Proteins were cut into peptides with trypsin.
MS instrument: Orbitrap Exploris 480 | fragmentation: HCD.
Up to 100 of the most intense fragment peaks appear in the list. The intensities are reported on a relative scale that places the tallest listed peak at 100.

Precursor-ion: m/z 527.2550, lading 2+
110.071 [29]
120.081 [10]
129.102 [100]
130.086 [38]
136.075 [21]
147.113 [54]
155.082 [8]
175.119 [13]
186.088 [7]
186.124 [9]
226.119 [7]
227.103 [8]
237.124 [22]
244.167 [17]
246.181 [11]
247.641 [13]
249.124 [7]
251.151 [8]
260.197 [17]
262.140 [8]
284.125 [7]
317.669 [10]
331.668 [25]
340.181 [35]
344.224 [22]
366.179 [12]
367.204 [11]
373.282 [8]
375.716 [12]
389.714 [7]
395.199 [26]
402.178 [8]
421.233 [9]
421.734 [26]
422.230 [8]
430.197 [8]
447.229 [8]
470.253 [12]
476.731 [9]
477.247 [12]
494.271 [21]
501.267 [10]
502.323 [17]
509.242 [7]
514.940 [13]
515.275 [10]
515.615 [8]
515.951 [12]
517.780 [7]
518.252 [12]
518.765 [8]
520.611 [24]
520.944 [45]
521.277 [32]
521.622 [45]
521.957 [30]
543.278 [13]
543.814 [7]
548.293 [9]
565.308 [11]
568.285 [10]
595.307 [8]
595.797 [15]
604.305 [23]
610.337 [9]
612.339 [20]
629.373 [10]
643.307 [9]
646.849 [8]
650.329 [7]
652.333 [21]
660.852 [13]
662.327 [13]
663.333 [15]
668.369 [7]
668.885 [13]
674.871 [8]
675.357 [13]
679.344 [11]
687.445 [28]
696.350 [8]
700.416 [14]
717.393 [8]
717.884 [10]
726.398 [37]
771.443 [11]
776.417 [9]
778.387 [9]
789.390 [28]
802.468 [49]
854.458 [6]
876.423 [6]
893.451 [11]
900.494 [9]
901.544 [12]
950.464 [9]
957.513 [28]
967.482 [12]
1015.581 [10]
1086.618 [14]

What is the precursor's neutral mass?
(m/z − 1.00728) × 2 = 1052.495 Da.

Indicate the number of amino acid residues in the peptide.
Length: 8 residues.

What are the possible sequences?
TYHNYLDK (prob. 99%)

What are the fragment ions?
110.071 = immonium H, 129.102 = y1-18, 130.086 = y1-17, 136.075 = immonium Y, 147.113 = y1, 237.124 = a2, 262.140 = y2, 395.199 = y6(2+), 402.178 = b3, 476.731 = y7(2+), 518.252 = p-18(2+), 652.333 = y5, 789.390 = y6